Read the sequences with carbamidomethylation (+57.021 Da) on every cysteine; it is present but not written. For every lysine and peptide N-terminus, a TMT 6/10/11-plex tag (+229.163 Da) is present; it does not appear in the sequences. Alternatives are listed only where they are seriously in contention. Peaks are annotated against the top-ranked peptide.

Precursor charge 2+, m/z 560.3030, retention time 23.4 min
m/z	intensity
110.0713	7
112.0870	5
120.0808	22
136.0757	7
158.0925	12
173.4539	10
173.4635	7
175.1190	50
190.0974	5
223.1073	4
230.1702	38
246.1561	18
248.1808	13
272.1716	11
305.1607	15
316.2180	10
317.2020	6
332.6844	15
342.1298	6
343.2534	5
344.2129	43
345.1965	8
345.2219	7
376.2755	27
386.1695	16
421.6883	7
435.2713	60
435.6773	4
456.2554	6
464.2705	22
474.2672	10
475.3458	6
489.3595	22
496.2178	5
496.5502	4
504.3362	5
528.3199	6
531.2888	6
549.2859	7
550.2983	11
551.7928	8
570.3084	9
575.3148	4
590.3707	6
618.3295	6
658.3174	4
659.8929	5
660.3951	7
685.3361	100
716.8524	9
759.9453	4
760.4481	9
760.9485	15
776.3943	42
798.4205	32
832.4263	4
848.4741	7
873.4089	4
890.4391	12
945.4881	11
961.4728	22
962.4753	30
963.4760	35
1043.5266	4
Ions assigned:
  175.12 y_1 +R
  435.27 y_3 +IF
  550.30 y_4 +D
  776.39 y_6 +PE
  344.21 b_1 +N
  570.31 b_3 +PE
  685.34 b_4 +D
  798.42 b_5 +I
  945.49 b_6 +F
  158.09 y_1-NH3
  305.16 y_2-NH3
  316.22 a_1
  551.79 p-NH3²⁺
  342.13 internal PED
  112.09 imm(R-NH3)
  120.08 imm(F)
  230.17 intact tag
Candidates, best first: {"NPEDIFR": "98%"}
Formula: C47[13C]4H79N12[15N]O15
Monoisotopic mass: 1118.5923 Da
Mass error: -0.8 ppm
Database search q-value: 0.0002

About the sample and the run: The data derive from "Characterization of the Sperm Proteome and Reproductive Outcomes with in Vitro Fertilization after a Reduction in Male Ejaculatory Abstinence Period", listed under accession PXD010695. The specimen is from Homo sapiens. The sample: material: sperm from semen; clinical group: normal. Protein cleavage by trypsin. Mass spectrometer: Orbitrap Fusion. Fragmentation method: HCD.